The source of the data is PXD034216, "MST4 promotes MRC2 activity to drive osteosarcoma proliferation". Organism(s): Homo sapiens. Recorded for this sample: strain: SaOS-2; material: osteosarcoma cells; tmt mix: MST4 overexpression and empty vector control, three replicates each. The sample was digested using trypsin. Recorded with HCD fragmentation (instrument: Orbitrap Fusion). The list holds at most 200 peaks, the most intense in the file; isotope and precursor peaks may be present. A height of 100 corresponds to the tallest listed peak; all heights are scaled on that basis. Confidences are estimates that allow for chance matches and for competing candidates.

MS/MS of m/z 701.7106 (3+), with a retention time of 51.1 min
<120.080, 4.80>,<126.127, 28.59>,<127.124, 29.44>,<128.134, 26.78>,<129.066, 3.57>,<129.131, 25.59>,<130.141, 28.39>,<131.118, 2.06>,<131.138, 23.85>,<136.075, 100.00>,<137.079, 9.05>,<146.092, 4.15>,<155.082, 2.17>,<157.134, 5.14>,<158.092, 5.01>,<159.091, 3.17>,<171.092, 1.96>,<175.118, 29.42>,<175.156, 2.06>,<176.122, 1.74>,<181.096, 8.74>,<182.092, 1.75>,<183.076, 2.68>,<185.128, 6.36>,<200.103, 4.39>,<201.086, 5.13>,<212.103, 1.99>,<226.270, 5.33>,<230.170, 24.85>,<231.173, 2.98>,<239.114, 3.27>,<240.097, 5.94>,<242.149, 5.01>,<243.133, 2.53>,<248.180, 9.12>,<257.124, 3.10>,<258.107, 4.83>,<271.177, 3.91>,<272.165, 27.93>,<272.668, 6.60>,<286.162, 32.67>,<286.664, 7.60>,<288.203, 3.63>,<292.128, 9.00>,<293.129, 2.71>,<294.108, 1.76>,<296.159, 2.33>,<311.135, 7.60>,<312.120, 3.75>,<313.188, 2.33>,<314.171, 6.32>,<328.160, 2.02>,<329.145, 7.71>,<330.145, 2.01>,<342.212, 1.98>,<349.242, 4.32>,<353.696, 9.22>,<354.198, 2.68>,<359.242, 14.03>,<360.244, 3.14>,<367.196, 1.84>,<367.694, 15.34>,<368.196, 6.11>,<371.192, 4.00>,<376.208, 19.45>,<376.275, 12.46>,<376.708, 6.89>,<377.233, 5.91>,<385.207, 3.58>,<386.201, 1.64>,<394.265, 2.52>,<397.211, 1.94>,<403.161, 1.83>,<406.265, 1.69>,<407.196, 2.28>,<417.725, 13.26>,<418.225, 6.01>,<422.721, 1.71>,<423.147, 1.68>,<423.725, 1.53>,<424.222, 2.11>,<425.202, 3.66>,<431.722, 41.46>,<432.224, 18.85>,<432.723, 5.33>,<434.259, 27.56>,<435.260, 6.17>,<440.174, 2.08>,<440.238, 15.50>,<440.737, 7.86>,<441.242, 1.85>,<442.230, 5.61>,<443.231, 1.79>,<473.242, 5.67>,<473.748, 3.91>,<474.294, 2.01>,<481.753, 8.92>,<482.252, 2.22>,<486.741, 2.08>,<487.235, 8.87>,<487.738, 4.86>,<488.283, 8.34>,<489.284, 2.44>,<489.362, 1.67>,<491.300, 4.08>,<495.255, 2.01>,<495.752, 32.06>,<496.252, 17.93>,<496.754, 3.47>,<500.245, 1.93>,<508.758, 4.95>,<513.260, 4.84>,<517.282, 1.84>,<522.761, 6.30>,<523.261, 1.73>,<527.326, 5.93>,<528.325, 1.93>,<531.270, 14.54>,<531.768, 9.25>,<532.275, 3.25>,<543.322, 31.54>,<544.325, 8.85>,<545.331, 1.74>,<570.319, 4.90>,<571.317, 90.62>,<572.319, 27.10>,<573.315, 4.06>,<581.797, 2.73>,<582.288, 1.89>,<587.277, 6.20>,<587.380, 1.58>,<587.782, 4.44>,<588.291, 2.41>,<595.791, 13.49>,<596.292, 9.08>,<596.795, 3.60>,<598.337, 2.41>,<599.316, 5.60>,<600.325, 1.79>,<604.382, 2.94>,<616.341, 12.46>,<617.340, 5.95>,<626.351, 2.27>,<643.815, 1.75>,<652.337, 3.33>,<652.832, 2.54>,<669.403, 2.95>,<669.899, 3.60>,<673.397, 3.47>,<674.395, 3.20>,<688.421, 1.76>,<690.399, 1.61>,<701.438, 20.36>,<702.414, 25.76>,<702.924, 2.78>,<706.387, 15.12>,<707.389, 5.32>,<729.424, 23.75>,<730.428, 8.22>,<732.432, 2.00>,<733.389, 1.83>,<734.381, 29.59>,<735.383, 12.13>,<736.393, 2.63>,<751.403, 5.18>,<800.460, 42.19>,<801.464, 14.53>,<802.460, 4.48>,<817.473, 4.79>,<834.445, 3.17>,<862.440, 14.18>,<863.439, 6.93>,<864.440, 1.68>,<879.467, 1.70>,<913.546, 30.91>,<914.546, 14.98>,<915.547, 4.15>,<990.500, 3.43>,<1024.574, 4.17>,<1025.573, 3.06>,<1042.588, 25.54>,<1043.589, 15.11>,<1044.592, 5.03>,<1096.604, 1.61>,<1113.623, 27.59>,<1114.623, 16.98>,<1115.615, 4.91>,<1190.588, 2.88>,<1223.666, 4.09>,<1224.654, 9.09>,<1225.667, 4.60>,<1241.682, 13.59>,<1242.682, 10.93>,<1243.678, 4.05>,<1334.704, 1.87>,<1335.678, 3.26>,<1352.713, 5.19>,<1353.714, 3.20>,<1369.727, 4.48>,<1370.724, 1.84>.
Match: [TMT6plex]-FGHYQQAELALQEAIR
Confidence: 0.99
Modifications: a TMT 6/10/11-plex tag on the N-terminus
Bonds covered: 14 of 15
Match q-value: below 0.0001
Source protein: Anaphase-promoting complex subunit 5 (ANAPC5, Q9UJX4)
Protein positions: 314-329
Order not shown by the fragments: F1-G2
Ion assignments:
imm F: 120.080
reporter: 126.127
reporter: 127.124
reporter: 128.134
reporter: 129.131
reporter: 130.141
reporter: 131.138
imm Y: 136.075
imm Y 13C: 137.079
internal LA-CO: 157.134
y1-NH3+: 158.092
y1+: 175.118
y1+ 13C: 176.122
internal AE-H2O: 183.076
internal LA: 185.128
internal QA: 200.103
internal AE: 201.086
cleaved tag: 230.170
cleaved tag 13C: 231.173
internal QE-H2O: 240.097
internal LQ: 242.149
internal EL: 243.133
internal QQ: 257.124
internal QE: 258.107
y2-NH3+: 271.177
b3++: 286.162
b3++ 13C: 286.664
y2+: 288.203
internal YQ: 292.128
internal YQ 13C: 293.129
internal AEL-H2O: 296.159
internal QAE-H2O: 311.135
internal ALQ: 313.188
internal AEL: 314.171
internal QQA: 328.160
internal QAE: 329.145
y3-NH3+: 342.212
a1+: 349.242
y3+: 359.242
y3+ 13C: 360.244
b4++: 367.694
b4++ 13C: 368.196
internal LQE: 371.192
internal AELA: 385.207
a2+: 406.265
b5-H2O++: 422.721
b5++: 431.722
b5++ 13C: 432.224
b5++ 13C2: 432.723
b2+: 434.259
b2+ 13C: 435.260
internal QAEL: 442.230
internal QAEL 13C: 443.231
b6-NH3++: 487.235
b6-NH3++ 13C: 487.738
y4+: 488.283
y4+ 13C: 489.284
b6++: 495.752
b6++ 13C: 496.252
b6++ 13C2: 496.754
b7-NH3++: 522.761
b7-NH3++ 13C: 523.261
b7++: 531.270
b7++ 13C: 531.768
b7++ 13C2: 532.275
a3+: 543.322
a3+ 13C: 544.325
a3+ 13C2: 545.331
b3+: 571.317
b3+ 13C: 572.319
b8-NH3++: 587.277
b8-NH3++ 13C: 587.782
b8++: 595.791
b8++ 13C: 596.292
b8++ 13C2: 596.795
y5-NH3+: 599.316
y5+: 616.341
y5+ 13C: 617.340
b9-NH3++: 643.815
b9++: 652.337
a4+: 706.387
a4+ 13C: 707.389
y6+: 729.424
y6+ 13C: 730.428
b4+: 734.381
b4+ 13C: 735.383
b4+ 13C2: 736.393
y7+: 800.460
y7+ 13C: 801.464
a5+: 834.445
b5+: 862.440
b5+ 13C: 863.439
b5+ 13C2: 864.440
y8+: 913.546
y8+ 13C: 914.546
y8+ 13C2: 915.547
b6+: 990.500
y9-H2O+: 1024.574
y9-H2O+ 13C: 1025.573
y9+: 1042.588
y9+ 13C: 1043.589
y9+ 13C2: 1044.592
y10-NH3+: 1096.604
y10+: 1113.623
y10+ 13C: 1114.623
b8+: 1190.588
y11-H2O+: 1223.666
y11-NH3+: 1224.654
y11-NH3+ 13C: 1225.667
y11+: 1241.682
y11+ 13C: 1242.682
y11+ 13C2: 1243.678
y12-NH3+: 1352.713
y12-NH3+ 13C: 1353.714
y12+: 1369.727
y12+ 13C: 1370.724